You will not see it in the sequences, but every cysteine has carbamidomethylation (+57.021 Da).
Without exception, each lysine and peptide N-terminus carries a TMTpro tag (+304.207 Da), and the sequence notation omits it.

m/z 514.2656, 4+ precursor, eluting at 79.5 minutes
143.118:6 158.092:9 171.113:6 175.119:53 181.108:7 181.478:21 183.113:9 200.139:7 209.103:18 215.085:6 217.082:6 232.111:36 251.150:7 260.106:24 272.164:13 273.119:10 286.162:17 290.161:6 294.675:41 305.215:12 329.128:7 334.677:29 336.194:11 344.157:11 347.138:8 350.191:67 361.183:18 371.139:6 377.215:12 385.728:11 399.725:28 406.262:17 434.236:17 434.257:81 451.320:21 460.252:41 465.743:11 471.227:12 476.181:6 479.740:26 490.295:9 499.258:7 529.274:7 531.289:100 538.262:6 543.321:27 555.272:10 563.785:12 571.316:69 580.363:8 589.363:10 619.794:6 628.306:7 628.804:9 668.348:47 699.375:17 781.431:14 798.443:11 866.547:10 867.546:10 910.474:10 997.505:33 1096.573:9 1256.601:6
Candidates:
* EHQVCVSEIHAVADR | 0.99
Precursor error: -0.1 ppm
Bonds covered: 13 of 14
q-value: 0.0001
Protein match: Aftiphilin (Aftph, Q80WT5)
Location: 294-308
Observed mass: 2053.033 Da
Order not shown by the fragments: A13-D14
Identified fragments: y1 at 175.119, y3 at 361.183, y4 at 460.252, y5 at 531.289, y6 at 668.348, y6^2 at 334.677, y7 at 781.431, y8 at 910.474, y9 at 997.505, y9^2 at 499.258, y10 at 1096.573, y11 at 1256.601, y11^2 at 628.804, b1 at 434.257, b2 at 571.316, b2^2 at 286.162, b3 at 699.375, b3^2 at 350.191, b4 at 798.443, b4^2 at 399.725, b5^2 at 479.740, b6^2 at 529.274, y1-NH3 at 158.092, y2-NH3 at 273.119, y3-NH3 at 344.157, b5-NH3^2 at 471.227, b7-H2O^2 at 563.785, b8-H2O^2 at 628.306, a1 at 406.262, a2 at 543.321, internal-AV-CO at 143.118, internal-AV at 171.113, internal-HA-CO at 181.108, internal-HA at 209.103, internal-SE at 217.082, internal-VC-CO at 232.111, internal-IH at 251.150, internal-VC at 260.106, internal-CVS-H2O at 329.128, internal-CVS at 347.138, internal-CVSE at 476.181, cleaved tag at 305.215

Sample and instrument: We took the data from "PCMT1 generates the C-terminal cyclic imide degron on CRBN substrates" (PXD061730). Species in the dataset: Homo sapiens and Mus musculus. Sample conditions: run type: fraction series; material: hippocampus; tmt channels: wild type and Crbn knockout mice (4 each); fraction: 14. The enzyme used for digestion was trypsin. How were the spectra acquired? On Orbitrap Eclipse, using HCD.